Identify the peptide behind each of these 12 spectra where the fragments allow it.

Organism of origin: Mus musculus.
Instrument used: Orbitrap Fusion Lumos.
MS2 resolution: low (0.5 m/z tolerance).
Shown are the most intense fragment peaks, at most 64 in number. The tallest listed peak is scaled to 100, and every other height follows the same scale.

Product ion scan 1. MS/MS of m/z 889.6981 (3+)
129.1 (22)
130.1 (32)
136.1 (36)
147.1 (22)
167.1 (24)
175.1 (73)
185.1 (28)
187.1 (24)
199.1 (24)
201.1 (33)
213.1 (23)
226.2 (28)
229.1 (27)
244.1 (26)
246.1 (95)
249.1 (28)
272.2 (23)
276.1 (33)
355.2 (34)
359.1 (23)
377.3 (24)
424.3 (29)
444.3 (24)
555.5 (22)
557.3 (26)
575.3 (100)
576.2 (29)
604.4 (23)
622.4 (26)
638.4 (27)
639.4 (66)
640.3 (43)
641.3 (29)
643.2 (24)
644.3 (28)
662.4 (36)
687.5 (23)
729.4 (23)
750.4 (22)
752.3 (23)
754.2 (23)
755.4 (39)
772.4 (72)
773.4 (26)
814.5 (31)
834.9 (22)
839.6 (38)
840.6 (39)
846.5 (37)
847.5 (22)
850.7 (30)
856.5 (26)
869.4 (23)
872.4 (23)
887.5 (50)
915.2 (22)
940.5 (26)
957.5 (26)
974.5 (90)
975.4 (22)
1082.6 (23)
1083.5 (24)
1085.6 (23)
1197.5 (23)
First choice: unknown

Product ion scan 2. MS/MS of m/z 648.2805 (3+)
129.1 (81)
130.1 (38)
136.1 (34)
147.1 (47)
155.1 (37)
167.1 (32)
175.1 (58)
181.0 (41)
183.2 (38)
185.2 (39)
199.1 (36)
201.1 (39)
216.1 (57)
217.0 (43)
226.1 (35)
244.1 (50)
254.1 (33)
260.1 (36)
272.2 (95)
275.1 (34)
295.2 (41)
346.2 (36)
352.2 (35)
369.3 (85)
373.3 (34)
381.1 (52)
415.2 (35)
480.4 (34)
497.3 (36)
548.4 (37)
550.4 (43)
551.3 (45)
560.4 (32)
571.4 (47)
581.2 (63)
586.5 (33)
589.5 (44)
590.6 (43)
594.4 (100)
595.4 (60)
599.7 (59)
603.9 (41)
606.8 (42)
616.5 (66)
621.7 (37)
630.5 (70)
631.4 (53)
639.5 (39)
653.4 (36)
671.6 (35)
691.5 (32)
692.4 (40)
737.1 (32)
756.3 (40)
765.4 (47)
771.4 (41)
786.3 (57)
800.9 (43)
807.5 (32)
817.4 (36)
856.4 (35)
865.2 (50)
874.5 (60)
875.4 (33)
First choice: GPGTGGDEASAAGGS[+79.9663]PPQPPR 0.95
Interpreted peaks: y5 594.4 | y2 272.2 | y3 369.3 | y9-H3PO4 874.5 | y1 175.1 | b2 155.1 | y4 497.3 | b10 2+ 415.2 | y9-H3PO4 iso1 875.4 | y6 691.5

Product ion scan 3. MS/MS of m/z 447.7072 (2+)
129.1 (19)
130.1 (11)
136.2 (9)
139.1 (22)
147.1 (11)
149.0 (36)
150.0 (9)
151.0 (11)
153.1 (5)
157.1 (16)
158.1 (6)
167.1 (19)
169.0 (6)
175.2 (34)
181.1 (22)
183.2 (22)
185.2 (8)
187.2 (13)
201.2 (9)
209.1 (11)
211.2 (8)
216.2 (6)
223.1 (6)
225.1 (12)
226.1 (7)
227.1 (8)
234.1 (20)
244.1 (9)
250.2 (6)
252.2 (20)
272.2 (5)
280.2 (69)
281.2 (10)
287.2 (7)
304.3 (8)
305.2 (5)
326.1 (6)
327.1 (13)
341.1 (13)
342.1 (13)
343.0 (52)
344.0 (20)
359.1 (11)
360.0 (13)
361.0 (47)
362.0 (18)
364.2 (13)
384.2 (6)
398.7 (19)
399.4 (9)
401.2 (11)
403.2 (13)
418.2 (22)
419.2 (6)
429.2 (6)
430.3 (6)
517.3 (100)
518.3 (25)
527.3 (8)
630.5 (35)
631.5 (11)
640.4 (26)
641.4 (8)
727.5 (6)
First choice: S[+79.9663]PIVNER 0.99
Interpreted peaks: y4 517.3 | b3-H3PO4 280.2 | y5 630.5 | y1 175.2 | y4 iso1 518.3 | y3 418.2 | b2-H3PO4 167.1 | y1-H2O 157.1 | b3-H2O 360.0 | y6 2+ 364.2 | y5 iso1 631.5 | y2 304.3 | y2-NH3 287.2 | y6 727.5 | y3 iso1 419.2

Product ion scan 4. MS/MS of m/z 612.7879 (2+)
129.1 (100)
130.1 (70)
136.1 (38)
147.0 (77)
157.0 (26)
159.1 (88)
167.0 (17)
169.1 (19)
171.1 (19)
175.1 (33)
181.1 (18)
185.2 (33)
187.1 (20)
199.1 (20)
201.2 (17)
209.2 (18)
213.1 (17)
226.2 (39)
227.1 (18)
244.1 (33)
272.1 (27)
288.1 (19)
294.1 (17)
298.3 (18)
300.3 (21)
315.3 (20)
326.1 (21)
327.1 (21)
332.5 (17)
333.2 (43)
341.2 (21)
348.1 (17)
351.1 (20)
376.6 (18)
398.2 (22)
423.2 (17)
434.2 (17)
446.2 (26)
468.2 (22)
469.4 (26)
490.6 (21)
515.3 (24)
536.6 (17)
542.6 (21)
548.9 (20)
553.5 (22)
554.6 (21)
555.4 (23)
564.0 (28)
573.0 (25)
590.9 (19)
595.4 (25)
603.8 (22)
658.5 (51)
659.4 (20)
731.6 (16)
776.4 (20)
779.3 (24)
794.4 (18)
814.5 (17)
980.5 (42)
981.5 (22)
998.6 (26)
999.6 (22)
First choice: KPSSS[+79.9663]PDLWK 0.60; alternatively KPSS[+79.9663]SPDLWK 0.20; alternatively KPS[+79.9663]SSPDLWK 0.15
Interpreted peaks (best match): y1-H2O 129.1 | Imm-W 159.1 | y1 147.0 | y5 658.5 | y2 333.2 | b9-H3PO4 980.5 | b2 226.2 | prec-H3PO4 2+ 564.0 | y3 446.2 | b5-H3PO4 469.4 | y9-H3PO4 998.6 | b7 779.3 | prec-H2O 2+ 603.8 | b9-H3PO4 iso1 981.5 | y5 iso1 659.4 | y9 2+ 548.9 | y2-H2O 315.3 | b8-H3PO4 794.4 | b2-NH3 209.2 | y7-H3PO4 814.5

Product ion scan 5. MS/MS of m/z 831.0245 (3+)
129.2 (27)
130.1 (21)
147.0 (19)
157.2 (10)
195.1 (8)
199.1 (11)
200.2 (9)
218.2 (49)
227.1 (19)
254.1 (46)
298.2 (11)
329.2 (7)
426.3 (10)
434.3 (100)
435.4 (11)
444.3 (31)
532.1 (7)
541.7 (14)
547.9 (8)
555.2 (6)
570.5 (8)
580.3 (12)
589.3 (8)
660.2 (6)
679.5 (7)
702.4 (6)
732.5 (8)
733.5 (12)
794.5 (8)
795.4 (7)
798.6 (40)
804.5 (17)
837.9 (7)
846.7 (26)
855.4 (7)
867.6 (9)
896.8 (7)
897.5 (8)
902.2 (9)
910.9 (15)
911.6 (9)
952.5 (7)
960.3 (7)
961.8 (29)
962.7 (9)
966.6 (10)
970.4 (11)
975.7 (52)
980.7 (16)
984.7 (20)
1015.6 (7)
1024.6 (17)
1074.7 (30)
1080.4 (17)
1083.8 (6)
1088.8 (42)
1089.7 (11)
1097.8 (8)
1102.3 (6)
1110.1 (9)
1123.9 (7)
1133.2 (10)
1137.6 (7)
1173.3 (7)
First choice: RPPT[+79.9663]PEAQSEEERSDEEPEAK 0.95
Interpreted peaks: b4-H3PO4 434.3 | b17-H3PO4 2+ 975.7 | y2 218.2 | b2 254.1 | b19-H3PO4 2+ 1088.8 | prec-H3PO4 3+ 798.6 | y4 444.3 | a1 or y1-H2O 129.2 | b15-H3PO4 2+ 846.7 | y1 147.0 | b17 2+ 1024.6 | y17 2+ 980.7 | b16-H3PO4 2+ 910.9 | b4-H3PO4 iso1 435.4 | y4-H2O 426.3 | y15 2+ 867.6 | b13 2+ 794.5 | b4 532.1 | b17-H2O 2+ 1015.6 | b14 2+ 837.9 | y3-H2O 329.2 | b19 2+ 1137.6 | b20-H3PO4 2+ 1123.9 | y6 702.4

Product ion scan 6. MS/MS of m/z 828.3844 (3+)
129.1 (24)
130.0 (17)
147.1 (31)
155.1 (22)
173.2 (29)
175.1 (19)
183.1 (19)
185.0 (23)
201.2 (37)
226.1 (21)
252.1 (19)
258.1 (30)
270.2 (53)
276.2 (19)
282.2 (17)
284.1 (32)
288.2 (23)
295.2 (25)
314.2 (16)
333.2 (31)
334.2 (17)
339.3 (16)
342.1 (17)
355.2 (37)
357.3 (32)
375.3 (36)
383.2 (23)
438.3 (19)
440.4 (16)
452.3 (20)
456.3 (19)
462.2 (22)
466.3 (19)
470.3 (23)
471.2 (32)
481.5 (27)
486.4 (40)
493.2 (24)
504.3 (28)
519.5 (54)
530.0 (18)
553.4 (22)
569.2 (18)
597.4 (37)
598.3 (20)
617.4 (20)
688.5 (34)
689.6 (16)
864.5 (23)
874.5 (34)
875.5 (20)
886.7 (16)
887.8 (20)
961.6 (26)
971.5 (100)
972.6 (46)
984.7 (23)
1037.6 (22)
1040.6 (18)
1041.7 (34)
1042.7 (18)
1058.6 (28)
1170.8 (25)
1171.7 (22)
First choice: ISSLSVTSSPQS[+79.9663]EEPGEALEVEK 0.45; alternatively ISSLSVTSS[+79.9663]PQSEEPGEALEVEK 0.35; alternatively ISSLSVTS[+79.9663]SPQSEEPGEALEVEK 0.05; alternatively ISSLS[+79.9663]VTSSPQSEEPGEALEVEK 0.05
Interpreted peaks (best match): y9 971.5 | b3-H2O 270.2 | y9 iso1 972.6 | b2 201.2 | y3 375.3 | y6 or b7 688.5 | y8 874.5 | y3-H2O 357.3 | y1 147.1 | a2 173.2 | y4 504.3 | y1-H2O 129.1 | b5-H2O 470.3 | b3 288.2 | b4-H2O 383.2 | y8 iso1 875.5 | y5 617.4 | y2 276.2 | b2-H2O 183.1

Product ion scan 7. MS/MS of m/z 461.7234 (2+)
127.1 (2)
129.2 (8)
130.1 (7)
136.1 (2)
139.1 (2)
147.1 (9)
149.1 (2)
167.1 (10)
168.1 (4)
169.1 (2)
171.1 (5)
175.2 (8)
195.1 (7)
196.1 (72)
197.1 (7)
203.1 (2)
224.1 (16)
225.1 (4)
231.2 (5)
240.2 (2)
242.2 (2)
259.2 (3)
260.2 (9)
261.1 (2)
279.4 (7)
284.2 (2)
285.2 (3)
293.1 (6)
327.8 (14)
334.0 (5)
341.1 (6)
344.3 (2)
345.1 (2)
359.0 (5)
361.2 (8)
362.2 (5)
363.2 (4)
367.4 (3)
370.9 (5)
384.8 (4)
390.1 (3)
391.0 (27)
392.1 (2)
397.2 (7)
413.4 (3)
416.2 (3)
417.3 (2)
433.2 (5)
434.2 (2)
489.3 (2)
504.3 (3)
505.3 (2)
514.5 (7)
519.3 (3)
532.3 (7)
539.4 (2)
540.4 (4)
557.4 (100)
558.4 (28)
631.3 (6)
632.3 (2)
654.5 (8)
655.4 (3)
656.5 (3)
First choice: TS[+79.9663]PPVSVR 0.90; alternatively T[+79.9663]SPPVSVR 0.10
Interpreted peaks (best match): y5 557.4 | y5 iso1 558.4 | y6 2+ 327.8 | y6 654.5 | y1 175.2 | y3 361.2 | b6-H2O 631.3 | b2-H3PO4 171.1 | y5-NH3 540.4 | y6 iso1 655.4 | y5-H2O 539.4 | b6-H2O iso1 632.3

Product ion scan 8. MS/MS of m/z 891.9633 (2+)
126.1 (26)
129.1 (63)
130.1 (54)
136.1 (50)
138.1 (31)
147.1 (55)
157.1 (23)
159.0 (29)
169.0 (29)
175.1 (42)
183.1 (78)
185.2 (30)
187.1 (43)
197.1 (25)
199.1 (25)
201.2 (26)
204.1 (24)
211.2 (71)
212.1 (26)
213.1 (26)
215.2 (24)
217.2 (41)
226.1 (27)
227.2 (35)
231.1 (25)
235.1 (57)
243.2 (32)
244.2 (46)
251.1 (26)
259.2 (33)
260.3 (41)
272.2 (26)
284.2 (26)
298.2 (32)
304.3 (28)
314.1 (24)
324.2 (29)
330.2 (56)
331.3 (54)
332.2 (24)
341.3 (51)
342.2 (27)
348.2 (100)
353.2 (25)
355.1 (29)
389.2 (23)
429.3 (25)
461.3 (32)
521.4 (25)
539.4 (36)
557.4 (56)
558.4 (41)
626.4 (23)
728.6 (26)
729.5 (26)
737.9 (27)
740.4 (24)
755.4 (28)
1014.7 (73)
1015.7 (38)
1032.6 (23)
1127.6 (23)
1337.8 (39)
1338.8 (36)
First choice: LPHPILPFSGS[+79.9663]PEALK 0.75; alternatively LPHPILPFS[+79.9663]GSPEALK 0.25
Interpreted peaks (best match): b3 348.2 | a2 183.1 | y10-H3PO4 1014.7 | b2 211.2 | y1-H2O 129.1 | y5 557.4 | b3-H2O 330.2 | y1 147.1 | y2 260.3 | y13-H3PO4 1337.8 | y10-H3PO4 iso1 1015.7 | y14-H3PO4 2+ 737.9 | y11-H3PO4 1127.6 | y6-H3PO4 626.4

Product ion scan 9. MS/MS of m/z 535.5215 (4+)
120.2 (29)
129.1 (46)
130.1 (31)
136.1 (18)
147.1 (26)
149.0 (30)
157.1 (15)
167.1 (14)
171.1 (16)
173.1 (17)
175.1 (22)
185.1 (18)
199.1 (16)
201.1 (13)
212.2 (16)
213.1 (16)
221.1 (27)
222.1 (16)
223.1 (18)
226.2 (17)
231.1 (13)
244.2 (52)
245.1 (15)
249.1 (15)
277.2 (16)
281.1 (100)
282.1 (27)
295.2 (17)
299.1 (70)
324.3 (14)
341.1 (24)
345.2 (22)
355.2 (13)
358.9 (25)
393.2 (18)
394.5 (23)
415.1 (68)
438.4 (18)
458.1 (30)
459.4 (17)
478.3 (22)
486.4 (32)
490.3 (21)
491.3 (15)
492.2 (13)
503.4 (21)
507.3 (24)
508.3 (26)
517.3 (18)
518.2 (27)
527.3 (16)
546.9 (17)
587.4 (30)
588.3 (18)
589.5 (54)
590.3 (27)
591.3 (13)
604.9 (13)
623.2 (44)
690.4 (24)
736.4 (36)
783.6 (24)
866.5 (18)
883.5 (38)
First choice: KSELEFEALKT[+79.9663]PDLDVPK 0.98
Interpreted peaks: y2 244.2 | y1-H2O 129.1 | y4 or b4 458.1 | b5 587.4 | Imm-F 120.2 | y1 147.1 | y7 783.6 | b3 345.2 | y8-H3PO4 866.5 | y2-H2O 226.2 | y9 2+ 546.9 | b3 2+ 173.1 | b2-NH3 199.1

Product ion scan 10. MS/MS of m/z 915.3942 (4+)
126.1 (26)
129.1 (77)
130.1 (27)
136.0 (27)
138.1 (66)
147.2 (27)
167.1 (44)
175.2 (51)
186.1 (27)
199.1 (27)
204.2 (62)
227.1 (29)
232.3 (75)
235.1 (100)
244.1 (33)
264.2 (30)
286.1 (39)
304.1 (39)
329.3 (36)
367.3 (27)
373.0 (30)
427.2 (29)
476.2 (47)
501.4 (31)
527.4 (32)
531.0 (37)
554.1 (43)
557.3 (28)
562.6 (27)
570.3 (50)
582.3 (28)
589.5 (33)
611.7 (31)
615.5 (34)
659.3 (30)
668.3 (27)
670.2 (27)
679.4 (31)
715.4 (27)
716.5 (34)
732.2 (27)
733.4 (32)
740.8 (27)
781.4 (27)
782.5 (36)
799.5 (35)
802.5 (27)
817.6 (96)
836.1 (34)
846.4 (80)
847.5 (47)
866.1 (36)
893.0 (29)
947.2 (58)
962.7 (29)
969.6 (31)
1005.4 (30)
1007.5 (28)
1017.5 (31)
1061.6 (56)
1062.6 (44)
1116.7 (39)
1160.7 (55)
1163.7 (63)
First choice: no confident match

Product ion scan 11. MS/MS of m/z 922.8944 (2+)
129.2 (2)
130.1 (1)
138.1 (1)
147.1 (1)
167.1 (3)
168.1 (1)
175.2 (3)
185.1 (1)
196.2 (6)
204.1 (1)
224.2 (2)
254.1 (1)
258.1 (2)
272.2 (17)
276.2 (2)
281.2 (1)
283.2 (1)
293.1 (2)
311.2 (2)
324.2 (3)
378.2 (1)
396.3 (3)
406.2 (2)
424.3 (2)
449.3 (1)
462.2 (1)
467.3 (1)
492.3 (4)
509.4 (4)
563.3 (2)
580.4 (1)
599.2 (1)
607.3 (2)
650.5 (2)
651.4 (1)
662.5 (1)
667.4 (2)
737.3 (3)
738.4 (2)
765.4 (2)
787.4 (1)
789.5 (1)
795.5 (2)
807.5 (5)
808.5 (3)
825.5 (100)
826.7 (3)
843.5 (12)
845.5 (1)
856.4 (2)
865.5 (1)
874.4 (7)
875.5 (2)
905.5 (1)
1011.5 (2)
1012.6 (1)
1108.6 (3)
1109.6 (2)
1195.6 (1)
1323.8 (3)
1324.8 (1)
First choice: unknown

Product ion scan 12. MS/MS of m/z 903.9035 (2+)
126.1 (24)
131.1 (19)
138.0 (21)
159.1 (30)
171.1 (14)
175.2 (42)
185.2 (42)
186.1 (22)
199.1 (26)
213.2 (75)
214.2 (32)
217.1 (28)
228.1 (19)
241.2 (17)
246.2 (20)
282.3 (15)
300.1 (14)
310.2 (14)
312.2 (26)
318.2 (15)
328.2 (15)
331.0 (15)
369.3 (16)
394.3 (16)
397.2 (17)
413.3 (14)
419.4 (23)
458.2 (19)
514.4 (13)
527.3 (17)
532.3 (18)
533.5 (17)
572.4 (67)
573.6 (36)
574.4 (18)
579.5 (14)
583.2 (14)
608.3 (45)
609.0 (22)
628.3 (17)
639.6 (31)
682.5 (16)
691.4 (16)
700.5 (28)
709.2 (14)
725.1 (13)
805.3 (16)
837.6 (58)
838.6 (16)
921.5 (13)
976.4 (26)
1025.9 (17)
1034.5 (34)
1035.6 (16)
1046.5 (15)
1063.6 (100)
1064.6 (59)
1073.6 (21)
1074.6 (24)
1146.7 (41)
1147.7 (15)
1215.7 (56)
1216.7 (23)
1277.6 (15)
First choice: SASETST[+79.9663]PEHQGGGLLR 0.75; alternatively SASETS[+79.9663]TPEHQGGGLLR 0.15; alternatively SASET[+79.9663]STPEHQGGGLLR 0.10
Interpreted peaks (best match): y10 1063.6 | y6 572.4 | y10 iso1 1064.6 | y8 837.6 | y1 175.2 | y11-H3PO4 1146.7 | b2 159.1 | y7 700.5 | y8 2+ 419.4 | b3 246.2 | b3-H2O 228.1 | b5-H2O 458.2 | a2 131.1 | y10 2+ 532.3 | y8 iso1 838.6 | y7-H2O 682.5 | y11-H3PO4 iso1 1147.7